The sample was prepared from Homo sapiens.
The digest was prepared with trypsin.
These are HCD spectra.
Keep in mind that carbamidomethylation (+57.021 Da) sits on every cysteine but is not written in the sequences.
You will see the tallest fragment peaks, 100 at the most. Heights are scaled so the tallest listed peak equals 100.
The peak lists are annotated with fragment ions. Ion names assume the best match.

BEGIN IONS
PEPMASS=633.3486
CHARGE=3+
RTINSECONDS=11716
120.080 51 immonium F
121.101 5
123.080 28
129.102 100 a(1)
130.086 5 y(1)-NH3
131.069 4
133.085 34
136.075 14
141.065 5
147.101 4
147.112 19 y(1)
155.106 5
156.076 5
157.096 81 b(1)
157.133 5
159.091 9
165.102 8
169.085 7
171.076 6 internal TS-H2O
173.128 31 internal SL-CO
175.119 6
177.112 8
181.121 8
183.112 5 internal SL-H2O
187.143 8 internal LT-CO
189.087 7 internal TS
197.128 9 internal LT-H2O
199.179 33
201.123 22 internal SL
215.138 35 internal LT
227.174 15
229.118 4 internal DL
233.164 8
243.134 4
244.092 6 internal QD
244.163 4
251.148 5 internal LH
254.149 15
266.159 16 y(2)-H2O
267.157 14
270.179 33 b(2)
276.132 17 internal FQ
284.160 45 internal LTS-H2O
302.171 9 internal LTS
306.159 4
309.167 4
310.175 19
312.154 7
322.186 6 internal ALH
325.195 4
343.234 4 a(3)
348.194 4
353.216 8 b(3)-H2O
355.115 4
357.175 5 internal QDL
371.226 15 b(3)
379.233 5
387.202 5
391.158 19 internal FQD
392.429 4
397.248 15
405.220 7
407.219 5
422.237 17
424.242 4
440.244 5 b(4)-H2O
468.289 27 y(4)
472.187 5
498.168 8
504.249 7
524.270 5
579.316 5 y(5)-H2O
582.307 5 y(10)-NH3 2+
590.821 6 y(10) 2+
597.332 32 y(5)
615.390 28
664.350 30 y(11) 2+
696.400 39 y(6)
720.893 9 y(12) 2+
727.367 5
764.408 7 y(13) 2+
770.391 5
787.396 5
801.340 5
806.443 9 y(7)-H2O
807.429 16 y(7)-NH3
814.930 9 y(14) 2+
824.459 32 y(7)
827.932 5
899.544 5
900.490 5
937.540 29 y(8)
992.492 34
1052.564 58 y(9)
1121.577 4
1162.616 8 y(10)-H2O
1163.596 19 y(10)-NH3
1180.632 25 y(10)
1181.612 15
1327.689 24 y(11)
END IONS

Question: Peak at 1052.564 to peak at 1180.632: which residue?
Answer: Taking the difference yields 128.068, in agreement with glutamine (Q), residue mass 128.059.

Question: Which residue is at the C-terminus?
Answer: Residue: lysine (K).

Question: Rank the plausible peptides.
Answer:
#1 (+43.01)-LLTSLFQDLQVEALHK: confident

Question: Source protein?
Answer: E3 ubiquitin-protein ligase UBR4 (UBR4, Q5T4S7), residues 483 to 498.

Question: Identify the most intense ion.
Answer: Ion a(1) is the peak at m/z 129.102: the first residue (L), charge 1+, minus CO.